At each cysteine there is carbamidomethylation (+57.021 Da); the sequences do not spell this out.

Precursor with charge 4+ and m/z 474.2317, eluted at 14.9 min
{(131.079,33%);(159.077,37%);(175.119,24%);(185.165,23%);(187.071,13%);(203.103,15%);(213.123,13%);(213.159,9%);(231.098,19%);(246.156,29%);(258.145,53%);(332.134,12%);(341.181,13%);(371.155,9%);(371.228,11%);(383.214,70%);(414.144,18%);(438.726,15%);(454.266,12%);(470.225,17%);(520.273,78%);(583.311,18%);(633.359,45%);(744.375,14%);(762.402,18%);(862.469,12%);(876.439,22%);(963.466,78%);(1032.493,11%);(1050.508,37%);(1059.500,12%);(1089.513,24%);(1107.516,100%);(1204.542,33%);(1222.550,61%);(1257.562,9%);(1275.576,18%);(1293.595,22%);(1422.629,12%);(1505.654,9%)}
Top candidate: SAVITEADGSSNELHHAR, probability 99%
Mods: none; Formula: C77H124N26O30; Precursor error: +0.0 ppm; Protein match: Tricalbin (SMACR_02980, A0A8S8ZX74); Position in protein: 1283-1300; Taxon: Sordaria macrospora; Observed mass: 1892.898 Da; Order taken from the database: S1-A2
Peaks accounted for: b2 at 159.077, y1 at 175.119, int(VI-28) at 185.165, int(AD) at 187.071, int(TE-28) at 203.103, int(VI) at 213.159, int(TE) at 231.098, y2 at 246.156, b3 at 258.145, b4 at 371.228, y3 at 383.214, y7^2+ at 438.726, b5-18 at 454.266, y4 at 520.273, b6-18 at 583.311, y5 at 633.359, y6 at 762.402, y7 at 876.439, y8 at 963.466, y9-18 at 1032.493, y9 at 1050.508, y10-18 at 1089.513, y10 at 1107.516, y11-18 at 1204.542, y11 at 1222.550, y12-18 at 1275.576, y12 at 1293.595, y13 at 1422.629, y14-18 at 1505.654

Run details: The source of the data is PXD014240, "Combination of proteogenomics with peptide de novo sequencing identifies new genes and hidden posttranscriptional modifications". The sample analysed here came from Sordaria macrospora. Protease used: trypsin.